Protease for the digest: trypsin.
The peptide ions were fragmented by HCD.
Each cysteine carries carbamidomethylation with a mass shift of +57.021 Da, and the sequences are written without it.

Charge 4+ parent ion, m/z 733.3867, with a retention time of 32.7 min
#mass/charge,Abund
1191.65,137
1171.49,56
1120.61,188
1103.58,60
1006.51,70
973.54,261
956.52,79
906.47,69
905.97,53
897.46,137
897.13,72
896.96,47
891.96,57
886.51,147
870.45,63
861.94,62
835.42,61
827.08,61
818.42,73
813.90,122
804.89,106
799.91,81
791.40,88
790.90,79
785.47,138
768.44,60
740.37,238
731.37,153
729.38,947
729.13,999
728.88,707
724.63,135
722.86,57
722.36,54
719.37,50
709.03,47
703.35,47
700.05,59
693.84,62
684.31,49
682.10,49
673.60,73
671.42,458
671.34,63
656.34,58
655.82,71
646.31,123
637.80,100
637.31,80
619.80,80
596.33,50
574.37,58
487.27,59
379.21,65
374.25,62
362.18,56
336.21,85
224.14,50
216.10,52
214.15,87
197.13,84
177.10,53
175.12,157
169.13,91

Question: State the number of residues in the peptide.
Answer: It contains 27 residues.

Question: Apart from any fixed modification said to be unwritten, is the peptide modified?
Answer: No, there is none to report.

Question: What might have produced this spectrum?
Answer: QLHYVGHSQGTTIGFIAFSTNPSLAKR 99%

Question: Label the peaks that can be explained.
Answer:
precursor-NH3^4 729.13
precursor-NH3^4 isotope 729.38
precursor-H2O^4 728.88
y6 671.42
y9 973.54
b14^2 740.37
y10 1120.61
y1 175.12
b14-H2O^2 731.37
y8 886.51
y7 785.47
y25^3 isotope 897.46
y11 1191.65
b12-H2O^2 646.31
b15^2 813.90
b15-H2O^2 804.89
a2 214.15
y6^2 336.21
y9-NH3 956.52
y25^3 897.13
b17^2 isotope 906.47
b3 379.21
b16^2 870.45
b16-NH3^2 861.94
y3 374.25
b7 835.42
y10-NH3 1103.58
y7-NH3 768.44
y9^2 487.27
y5 574.37
b3-NH3 362.18
b17^2 905.97
SQ internal 216.10
b2-H2O 224.14
y11^2 596.33
b13-NH3^2 703.35
b17-H2O^2 896.96

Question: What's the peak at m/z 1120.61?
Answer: What appears at m/z 1120.61 is y10, namely the last 10 residues (FSTNPSLAKR), charge 1+.

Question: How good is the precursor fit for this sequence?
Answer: Computed m/z 733.3872, giving -0.7 ppm error.